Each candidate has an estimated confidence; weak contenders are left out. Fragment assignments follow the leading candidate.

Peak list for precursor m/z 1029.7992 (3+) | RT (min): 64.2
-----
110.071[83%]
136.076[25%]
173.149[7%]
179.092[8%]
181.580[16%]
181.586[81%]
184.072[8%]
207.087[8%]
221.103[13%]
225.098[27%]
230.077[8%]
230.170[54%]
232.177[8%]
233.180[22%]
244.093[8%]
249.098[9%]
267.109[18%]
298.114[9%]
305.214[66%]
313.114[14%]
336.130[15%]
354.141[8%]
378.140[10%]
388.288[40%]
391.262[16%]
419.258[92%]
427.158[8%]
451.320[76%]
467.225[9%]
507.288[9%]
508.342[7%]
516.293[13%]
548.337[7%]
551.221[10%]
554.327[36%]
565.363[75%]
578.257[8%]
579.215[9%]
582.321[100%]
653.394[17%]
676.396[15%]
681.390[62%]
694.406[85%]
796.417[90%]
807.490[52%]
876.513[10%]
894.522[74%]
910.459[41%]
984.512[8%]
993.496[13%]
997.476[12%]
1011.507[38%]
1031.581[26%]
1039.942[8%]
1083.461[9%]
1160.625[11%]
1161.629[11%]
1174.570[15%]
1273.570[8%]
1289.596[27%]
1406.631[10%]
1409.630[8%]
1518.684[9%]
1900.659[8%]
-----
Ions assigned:
imm(H)	110.07
imm(Y)	136.08
internal HS-H2O	207.09
internal HS	225.10
internal DN	230.08
internal NE	244.09
internal EH-H2O	249.10
internal EH	267.11
tag ion	305.21
internal EHS-H2O	336.13
internal EHS	354.14
a1	391.26
b1	419.26
y1	451.32
internal EHSI	467.23
y6-H2O²⁺	507.29
y6²⁺	516.29
y2-NH3	548.34
a2	554.33
y2	565.36
b2	582.32
a3	653.39
y3-H2O	676.40
b3	681.39
y3	694.41
b4	796.42
y4	807.49
y5-H2O	876.51
y5	894.52
b5	910.46
b6-H2O	993.50
b6	1011.51
y6	1031.58
y7	1160.63
y7+i	1161.63
b7	1174.57
b8	1289.60
Peptide matches:
#1 (+304.21)-NYVDNTYDNNS(+79.97)NEEHSIENK(+304.21) (prob. 0.99)
Modifications: a TMTpro tag on the N-terminus, phosphorylation on S11 and a TMTpro tag on K20 | Molecular formula: C114[13C]14H194N31[15N]4O51P | Explained intensity: 76% | Bond coverage: 15 of 19 | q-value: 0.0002 | Residues the ladder does not order: N9-E13

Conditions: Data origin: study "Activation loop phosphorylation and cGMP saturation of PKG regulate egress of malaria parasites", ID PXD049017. Sample species: Plasmodium falciparum 3D7. Sample details: strain: 3D7; material: schizonts; treatment: compound 2 for 2 h then washout for 15 min; extract: phosphopeptides (SMOAC TiO2 and Fe-NTA), high pH reversed-phase fraction; tmt mix: PKG-GFP control, pkg T695A and pkg T695E lines (rapamycin treated), 3 biological x 2 technical replicates; fraction: 4. The proteins had been digested by trypsin. Mass spectrometer: Orbitrap Eclipse. Fragmentation method: HCD.